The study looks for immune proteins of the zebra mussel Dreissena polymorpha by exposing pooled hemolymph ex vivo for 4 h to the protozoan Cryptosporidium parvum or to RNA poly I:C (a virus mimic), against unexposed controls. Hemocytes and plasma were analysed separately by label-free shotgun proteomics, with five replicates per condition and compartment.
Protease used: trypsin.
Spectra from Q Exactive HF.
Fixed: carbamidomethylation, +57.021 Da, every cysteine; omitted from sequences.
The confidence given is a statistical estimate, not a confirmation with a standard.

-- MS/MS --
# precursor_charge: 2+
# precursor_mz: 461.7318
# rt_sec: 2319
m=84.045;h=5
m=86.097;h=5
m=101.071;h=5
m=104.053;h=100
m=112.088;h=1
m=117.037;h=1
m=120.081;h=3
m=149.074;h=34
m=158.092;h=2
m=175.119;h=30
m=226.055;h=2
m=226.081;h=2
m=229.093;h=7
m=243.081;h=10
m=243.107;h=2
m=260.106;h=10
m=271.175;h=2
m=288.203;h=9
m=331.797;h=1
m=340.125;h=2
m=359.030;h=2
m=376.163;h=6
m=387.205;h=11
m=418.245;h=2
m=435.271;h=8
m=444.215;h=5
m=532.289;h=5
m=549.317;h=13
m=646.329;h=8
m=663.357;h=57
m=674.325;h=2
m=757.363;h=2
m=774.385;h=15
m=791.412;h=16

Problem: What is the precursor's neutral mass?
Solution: 921.449 Da = 2 × (m/z − 1.00728).

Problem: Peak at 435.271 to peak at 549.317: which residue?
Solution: The difference is 114.046, which corresponds to asparagine (N), residue mass 114.043.

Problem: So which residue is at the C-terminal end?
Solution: Arginine (R)

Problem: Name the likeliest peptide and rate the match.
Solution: MQNNFLR, very strong

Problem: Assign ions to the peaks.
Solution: imm M 104.053, y(5) 663.357, y(1) 175.119, y(6) 791.412, y(6)-17 774.385, y(4) 549.317, b(2) 260.106, b(2)-17 243.081, y(2) 288.203, y(3) 435.271, y(5)-17 646.329, internal NN 229.093, internal NNF 376.163, imm L/I 86.097, imm Q 101.071, imm Q-17 84.045, y(4)-17 532.289, imm F 120.081, y(3)-17 418.245, y(2)-17 271.175, y(1)-17 158.092, internal QN 243.107, imm R-17 112.088

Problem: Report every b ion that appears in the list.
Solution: b2.

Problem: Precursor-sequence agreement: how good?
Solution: theoretical_mz=461.7318; error=0.0 ppm.